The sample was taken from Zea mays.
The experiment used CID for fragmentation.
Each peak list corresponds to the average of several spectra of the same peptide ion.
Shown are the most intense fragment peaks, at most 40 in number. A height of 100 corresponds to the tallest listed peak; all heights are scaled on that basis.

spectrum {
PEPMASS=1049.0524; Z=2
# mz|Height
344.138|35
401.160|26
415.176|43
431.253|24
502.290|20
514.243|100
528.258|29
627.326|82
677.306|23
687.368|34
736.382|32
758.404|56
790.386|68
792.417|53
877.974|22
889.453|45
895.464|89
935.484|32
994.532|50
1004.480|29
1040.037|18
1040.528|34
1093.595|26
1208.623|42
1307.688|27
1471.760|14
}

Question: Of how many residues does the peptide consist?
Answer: Number of residues: 20.

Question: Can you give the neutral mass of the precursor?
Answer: It comes to 2096.090 Da, via (m/z − 1.00728) × 2.

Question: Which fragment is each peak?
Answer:
mz,ion
514.243,b5+
895.464,y9+
627.326,b6+
790.386,b7+
758.404,y8+
792.417,y15++
994.532,y10+
889.453,b8+
415.176,b4+
1208.623,y12+
344.138,b3+
687.368,y7+
1040.528,precursor-NH3++
1004.480,b9+
1307.688,y13+
401.160,int(DDAV)
1093.595,y11+
431.253,y4+
502.290,y5+
1040.037,precursor-H2O++

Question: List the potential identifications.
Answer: LDDAVLYVDVVHANAAQGVK, 99%

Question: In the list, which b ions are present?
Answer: b3, b4, b5, b6, b7, b8 and b9.

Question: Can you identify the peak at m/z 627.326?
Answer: m/z 627.326 is labelled b6+, which refers to the first 6 residues (LDDAVL), charge 1+.

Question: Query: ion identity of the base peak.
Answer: m/z 514.243 = b5+; the first 5 residues (LDDAV), charge 1+.

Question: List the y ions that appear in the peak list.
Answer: y4, y5, y7, y8, y9, y10, y11, y12, y13 and y15.